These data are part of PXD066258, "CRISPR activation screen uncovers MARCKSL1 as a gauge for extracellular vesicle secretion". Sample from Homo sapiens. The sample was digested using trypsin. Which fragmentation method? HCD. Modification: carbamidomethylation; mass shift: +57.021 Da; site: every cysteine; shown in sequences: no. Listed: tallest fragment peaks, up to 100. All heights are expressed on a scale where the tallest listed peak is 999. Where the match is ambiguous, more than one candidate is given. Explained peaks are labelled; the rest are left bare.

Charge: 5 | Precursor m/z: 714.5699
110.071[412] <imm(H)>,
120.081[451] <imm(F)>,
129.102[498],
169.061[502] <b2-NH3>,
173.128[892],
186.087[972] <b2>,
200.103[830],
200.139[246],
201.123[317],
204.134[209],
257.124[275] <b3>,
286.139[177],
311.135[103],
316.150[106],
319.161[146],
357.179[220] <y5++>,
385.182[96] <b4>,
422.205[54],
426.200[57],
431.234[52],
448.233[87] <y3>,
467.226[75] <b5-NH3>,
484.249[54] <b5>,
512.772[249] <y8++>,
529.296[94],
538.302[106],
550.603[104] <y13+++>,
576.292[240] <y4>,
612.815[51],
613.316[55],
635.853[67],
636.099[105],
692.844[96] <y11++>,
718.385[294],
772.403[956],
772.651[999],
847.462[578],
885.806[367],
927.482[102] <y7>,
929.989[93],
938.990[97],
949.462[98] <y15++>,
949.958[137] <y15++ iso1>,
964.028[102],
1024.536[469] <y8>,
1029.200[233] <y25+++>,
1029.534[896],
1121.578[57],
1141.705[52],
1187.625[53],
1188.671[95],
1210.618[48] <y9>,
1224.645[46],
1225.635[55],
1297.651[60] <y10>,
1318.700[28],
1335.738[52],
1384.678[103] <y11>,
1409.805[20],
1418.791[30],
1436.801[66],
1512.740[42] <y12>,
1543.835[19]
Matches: {"GQAQVPSFRPYLLTLFTHQSSWPTLHQCIR": 0.99}
PTMs: only the fixed ones; Calculated monoisotopic mass: 3567.8198 Da; Precursor mass error: -1.9 ppm; Intensity explained: 36%; Cleavages seen: 15 of 29; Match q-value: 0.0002; Taxon: Homo sapiens; Residues whose order the peaks leave open: G1-Q2, P6-L15, F16-T17, T24-L25, C28-R30